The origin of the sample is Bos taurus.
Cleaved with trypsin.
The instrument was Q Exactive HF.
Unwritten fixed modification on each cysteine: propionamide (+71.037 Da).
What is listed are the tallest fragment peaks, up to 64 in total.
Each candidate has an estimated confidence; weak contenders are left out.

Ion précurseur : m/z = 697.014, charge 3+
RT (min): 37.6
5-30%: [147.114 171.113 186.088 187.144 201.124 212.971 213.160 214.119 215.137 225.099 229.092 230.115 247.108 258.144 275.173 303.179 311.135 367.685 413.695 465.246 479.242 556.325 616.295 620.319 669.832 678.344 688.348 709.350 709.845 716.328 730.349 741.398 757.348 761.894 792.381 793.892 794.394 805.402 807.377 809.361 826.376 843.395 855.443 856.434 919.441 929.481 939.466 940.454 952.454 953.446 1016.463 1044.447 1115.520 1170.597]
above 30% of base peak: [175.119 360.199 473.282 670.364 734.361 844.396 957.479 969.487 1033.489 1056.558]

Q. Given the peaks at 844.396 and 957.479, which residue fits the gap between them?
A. Between the peaks lies a gap of 113.083, matching leucine or isoleucine (L/I), for which the residue mass is 113.084.

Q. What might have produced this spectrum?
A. GATLSHYNIVNNANM[+15.9949]IGQR (confident)

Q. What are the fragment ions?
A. 171.113 = int. IG | 175.119 = y1 | 186.088 = int. NA | 187.144 = int. TL-CO | 201.124 = int. LS | 213.160 = int. IV | 214.119 = int. VN | 215.137 = int. TL | 225.099 = int. SH | 229.092 = int. NN | 230.115 = b3 | 303.179 = y2 | 360.199 = y3 | 367.685 = y6²⁺ | 413.695 = b8-H2O²⁺ | 473.282 = y4 | 479.242 = b9²⁺ | 556.325 = y5-CH4SO | 620.319 = y5 | 669.832 = b13-NH3²⁺ | 670.364 = y6-CH4SO | 678.344 = b13²⁺ | 730.349 = b7 | 734.361 = y6 | 741.398 = y7-CH4SO | 805.402 = y7 | 826.376 = b8-H2O | 844.396 = b8 | 855.443 = y8-CH4SO | 919.441 = y8 | 929.481 = a9 | 939.466 = b9-H2O | 940.454 = b9-NH3 | 957.479 = b9 | 969.487 = y9-CH4SO | 1016.463 = y9-NH3 | 1033.489 = y9 | 1056.558 = b10 | 1115.520 = y10-NH3 | 1170.597 = b11

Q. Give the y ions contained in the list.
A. y1, y2, y3, y4, y5, y6, y7, y8 and y9.

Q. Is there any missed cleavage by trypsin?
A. Missed cleavages: none.

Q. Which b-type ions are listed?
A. b3, b7, b8, b9, b10, b11 and b13.

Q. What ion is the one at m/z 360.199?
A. The peak at m/z 360.199 is y3: the last 3 residues (GQR), charge 1+.